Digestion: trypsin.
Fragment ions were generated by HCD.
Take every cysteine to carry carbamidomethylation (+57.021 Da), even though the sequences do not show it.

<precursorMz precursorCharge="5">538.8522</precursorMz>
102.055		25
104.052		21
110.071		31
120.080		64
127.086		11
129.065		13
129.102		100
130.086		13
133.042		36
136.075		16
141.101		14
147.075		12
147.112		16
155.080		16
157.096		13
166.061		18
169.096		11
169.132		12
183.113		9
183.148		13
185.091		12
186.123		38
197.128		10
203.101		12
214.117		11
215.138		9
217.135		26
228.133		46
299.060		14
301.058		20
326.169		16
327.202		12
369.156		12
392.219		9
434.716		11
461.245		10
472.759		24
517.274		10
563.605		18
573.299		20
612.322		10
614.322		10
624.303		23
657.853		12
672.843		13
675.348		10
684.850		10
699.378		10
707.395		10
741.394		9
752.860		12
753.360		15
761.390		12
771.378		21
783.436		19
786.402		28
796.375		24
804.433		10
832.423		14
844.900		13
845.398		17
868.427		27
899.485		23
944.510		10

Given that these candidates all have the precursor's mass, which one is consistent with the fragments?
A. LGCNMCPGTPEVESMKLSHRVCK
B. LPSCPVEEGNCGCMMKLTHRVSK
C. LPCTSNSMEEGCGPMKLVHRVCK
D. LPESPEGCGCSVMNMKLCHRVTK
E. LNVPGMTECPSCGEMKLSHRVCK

E: LNVPGMTECPSCGEMKLSHRVCK. Matched b and y ions by option: 4 for A, 1 for B, 2 for C, 1 for D and 12 for E.

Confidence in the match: 99%
Peak assignments: 102.06 -> immonium E | 104.05 -> immonium M | 110.07 -> immonium H | 129.10 -> y1-H2O | 130.09 -> y1-NH3 | 133.04 -> immonium C(cam) | 147.11 -> y1 | 228.13 -> b2 | 327.20 -> b3 | 563.61 -> y14(3+) | 612.32 -> b6 | 672.84 -> y11(2+) | 699.38 -> y5 | 752.86 -> y12(2+) | 753.36 -> y12(2+)+i | 786.40 -> y6 | 796.38 -> y13(2+) | 844.90 -> y14(2+) | 845.40 -> y14(2+)+i | 899.49 -> y7